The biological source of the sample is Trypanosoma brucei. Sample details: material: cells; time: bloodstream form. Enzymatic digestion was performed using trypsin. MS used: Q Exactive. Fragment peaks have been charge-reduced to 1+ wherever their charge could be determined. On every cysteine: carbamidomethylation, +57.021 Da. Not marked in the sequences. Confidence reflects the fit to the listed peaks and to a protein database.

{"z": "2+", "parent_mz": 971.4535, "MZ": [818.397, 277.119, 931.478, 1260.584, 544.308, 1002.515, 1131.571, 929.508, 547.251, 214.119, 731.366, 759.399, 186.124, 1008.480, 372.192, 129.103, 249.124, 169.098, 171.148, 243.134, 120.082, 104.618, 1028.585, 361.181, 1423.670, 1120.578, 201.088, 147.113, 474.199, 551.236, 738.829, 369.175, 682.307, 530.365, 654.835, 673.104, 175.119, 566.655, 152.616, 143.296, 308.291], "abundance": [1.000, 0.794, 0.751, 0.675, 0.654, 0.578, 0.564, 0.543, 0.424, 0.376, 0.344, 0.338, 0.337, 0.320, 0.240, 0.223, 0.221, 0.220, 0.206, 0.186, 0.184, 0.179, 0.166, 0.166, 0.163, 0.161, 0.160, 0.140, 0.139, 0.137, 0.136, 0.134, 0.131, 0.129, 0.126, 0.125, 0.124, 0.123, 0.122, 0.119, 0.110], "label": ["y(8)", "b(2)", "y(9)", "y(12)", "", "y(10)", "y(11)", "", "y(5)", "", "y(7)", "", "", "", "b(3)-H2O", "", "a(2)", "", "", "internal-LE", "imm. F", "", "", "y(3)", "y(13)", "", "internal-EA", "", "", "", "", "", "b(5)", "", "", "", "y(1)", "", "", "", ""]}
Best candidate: EFLEYEEALSALGEEGR
Assignment confidence: 99%
Share of listed intensity explained: 56%
Backbone bonds with an ion: 11 of 16
Protein: Uncharacterized protein (1F7.275, Q586C8)
Protein positions: 1195-1211
Taxon: Trypanosoma brucei
Order not fixed by the main ion series: E1-F2, L3-E4, A11-L12, G13-E14, E15-G16